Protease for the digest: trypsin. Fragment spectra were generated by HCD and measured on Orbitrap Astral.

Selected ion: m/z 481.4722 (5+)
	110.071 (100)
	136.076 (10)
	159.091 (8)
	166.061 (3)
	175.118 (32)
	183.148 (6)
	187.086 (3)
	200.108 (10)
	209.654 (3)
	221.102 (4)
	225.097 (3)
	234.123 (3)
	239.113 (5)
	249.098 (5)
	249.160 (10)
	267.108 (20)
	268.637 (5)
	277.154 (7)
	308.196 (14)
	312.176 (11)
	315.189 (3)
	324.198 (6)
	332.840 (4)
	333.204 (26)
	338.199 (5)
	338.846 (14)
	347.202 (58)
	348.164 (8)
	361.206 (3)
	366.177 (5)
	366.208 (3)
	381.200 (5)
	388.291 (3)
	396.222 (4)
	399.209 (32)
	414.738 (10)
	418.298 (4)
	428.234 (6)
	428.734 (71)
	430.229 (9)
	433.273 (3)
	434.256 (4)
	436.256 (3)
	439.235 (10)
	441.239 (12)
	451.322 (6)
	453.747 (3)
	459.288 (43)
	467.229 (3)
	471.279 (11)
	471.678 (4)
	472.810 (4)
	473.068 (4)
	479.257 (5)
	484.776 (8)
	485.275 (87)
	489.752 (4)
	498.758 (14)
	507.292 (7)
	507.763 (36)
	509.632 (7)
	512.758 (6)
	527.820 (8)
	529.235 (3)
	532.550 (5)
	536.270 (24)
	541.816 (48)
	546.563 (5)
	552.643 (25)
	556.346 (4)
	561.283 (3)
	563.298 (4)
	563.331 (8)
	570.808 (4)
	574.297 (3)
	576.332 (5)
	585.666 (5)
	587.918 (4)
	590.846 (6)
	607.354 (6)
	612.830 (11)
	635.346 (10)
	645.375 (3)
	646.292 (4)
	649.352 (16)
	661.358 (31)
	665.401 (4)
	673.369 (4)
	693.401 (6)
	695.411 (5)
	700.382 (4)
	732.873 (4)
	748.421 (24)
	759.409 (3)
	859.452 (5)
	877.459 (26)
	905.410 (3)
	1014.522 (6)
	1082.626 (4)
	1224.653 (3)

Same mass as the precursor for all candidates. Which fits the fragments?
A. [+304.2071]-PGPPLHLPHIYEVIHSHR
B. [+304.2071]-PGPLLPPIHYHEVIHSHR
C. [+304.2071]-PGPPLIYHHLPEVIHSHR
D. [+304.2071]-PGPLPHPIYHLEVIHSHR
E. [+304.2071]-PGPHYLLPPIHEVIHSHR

E. How many b and y ions does each candidate match? 15 for A, 19 for B, 17 for C, 15 for D and 29 for E.

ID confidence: very strong
Labelled peaks: {"175.118": "y1", "312.176": "y2", "399.209": "y3", "200.108": "y3^2", "536.270": "y4", "268.637": "y4^2", "649.352": "y5", "748.421": "y6", "877.459": "y7", "439.235": "y7^2", "1014.522": "y8", "507.763": "y8^2", "338.846": "y8^3", "1224.653": "y10", "612.830": "y10^2", "661.358": "y11^2", "441.239": "y11^3", "459.288": "b2", "556.346": "b3", "693.401": "b4", "347.202": "b4^2", "428.734": "b5^2", "485.275": "b6^2", "1082.626": "b7", "541.816": "b7^2", "695.411": "b10^2", "509.632": "b11^3", "552.643": "b12^3", "585.666": "b13^3", "381.200": "y3-H2O", "859.452": "y7-H2O", "430.229": "y7-H2O^2", "498.758": "y8-H2O^2", "338.199": "b4-H2O^2", "665.401": "a4", "225.097": "internal-HS", "239.113": "internal-HE-CO", "249.098": "internal-HE-H2O", "249.160": "internal-YL-CO", "267.108": "internal-HE", "277.154": "internal-YL", "308.196": "internal-LPP", "348.164": "internal-HEV-H2O", "366.177": "internal-HEV", "479.257": "internal-IHEV", "574.297": "internal-PPIHE", "110.071": "immonium H", "136.076": "immonium Y"}